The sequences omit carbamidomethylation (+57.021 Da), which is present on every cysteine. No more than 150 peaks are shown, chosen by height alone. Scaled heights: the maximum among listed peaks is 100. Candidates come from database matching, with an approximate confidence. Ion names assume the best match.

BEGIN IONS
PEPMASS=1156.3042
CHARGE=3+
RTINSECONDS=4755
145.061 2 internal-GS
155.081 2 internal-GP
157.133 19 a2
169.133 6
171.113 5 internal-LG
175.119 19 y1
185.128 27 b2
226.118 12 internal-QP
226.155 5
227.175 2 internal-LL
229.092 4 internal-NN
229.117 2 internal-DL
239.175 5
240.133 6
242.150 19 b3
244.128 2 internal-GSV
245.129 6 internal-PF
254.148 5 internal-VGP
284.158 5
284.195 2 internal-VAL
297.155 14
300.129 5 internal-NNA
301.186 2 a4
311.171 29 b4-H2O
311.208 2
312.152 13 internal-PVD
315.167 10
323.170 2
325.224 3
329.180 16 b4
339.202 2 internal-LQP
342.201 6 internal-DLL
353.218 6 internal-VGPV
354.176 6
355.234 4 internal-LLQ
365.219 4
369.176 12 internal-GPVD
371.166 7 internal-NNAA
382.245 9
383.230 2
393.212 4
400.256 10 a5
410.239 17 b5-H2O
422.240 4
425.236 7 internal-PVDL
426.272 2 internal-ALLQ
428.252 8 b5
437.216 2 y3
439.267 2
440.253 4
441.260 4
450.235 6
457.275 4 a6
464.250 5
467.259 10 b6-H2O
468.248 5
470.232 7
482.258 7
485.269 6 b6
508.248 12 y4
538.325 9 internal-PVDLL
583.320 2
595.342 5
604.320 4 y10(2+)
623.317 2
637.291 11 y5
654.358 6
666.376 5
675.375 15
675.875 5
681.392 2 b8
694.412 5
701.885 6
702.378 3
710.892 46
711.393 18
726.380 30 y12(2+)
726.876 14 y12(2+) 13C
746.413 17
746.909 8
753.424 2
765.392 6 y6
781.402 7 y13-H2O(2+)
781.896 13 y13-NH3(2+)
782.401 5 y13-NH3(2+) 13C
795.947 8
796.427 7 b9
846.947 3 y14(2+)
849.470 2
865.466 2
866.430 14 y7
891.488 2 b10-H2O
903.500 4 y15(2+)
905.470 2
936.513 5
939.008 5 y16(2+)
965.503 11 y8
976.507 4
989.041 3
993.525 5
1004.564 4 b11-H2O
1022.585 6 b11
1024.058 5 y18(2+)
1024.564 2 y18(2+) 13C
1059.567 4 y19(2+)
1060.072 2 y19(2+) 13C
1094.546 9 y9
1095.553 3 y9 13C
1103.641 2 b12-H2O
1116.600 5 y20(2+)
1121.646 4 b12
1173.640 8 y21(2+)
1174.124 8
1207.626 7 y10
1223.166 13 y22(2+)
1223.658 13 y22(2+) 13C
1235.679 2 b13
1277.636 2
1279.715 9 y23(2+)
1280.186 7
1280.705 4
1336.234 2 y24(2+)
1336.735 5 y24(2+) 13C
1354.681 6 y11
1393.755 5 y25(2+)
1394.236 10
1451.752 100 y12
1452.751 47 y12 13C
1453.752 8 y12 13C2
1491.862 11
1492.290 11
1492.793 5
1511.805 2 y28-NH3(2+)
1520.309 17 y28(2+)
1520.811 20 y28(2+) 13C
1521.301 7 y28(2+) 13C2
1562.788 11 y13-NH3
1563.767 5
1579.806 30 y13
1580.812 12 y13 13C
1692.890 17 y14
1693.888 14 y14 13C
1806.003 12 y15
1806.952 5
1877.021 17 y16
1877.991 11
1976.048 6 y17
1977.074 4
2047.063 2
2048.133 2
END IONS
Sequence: ALGSVGPVDLLVNNAAVALLQPFLEVTKEAFDR
Probability correct: 0.99
Formula: C158H256N40O47 | Theoretical neutral mass: 3465.8872 Da | Mass error: +1.0 ppm | Share of listed intensity explained: 70% | Protein match: L-xylulose reductase (DCXR, Q7Z4W1) | Measured neutral mass: 3465.891 Da | Order not fixed by the main ion series: A1-L2, P7-V8, F31-D32

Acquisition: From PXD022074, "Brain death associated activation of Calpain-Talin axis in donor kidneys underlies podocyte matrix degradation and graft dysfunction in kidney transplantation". The sample comes from Homo sapiens. Sample conditions: run type: fraction series; material: kidney cortex biopsy, pooled; fraction: gel slice 19. Enzymatic digestion was performed using trypsin. The instrument was Q Exactive HF.